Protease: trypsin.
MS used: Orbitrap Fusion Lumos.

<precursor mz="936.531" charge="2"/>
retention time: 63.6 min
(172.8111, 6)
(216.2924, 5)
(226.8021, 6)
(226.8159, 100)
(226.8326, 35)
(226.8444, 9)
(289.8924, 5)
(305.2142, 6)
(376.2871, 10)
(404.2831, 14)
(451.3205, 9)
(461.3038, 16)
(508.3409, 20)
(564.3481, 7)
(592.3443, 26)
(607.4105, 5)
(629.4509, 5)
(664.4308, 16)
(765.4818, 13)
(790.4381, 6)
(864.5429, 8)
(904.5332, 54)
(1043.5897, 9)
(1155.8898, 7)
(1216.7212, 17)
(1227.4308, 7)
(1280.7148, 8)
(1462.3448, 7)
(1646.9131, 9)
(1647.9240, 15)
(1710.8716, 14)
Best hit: (tmtpro)-VGMPTM(ox)AVTGVGK(tmtpro) (confidence 99%)
Elemental formula: C69[13C]14H144N16[15N]4O23S2 | Matched intensity: 52% | Bond coverage: 10 of 12 | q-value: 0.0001 | Order not shown by the fragments: P4-T5, M6-A7
Peaks accounted for: cleaved tag = 305.2142, a1 = 376.2871, b1 = 404.2831, y1 = 451.3205, b2 = 461.3038, y2 = 508.3409, a3 = 564.3481, b3 = 592.3443, y3 = 607.4105, y4 = 664.4308, y5 = 765.4818, b5 = 790.4381, y6 = 864.5429, prec-CH4SO^2 = 904.5332, b8-CH4SO = 1043.5897, y10-CH4SO = 1216.7212, y10 = 1280.7148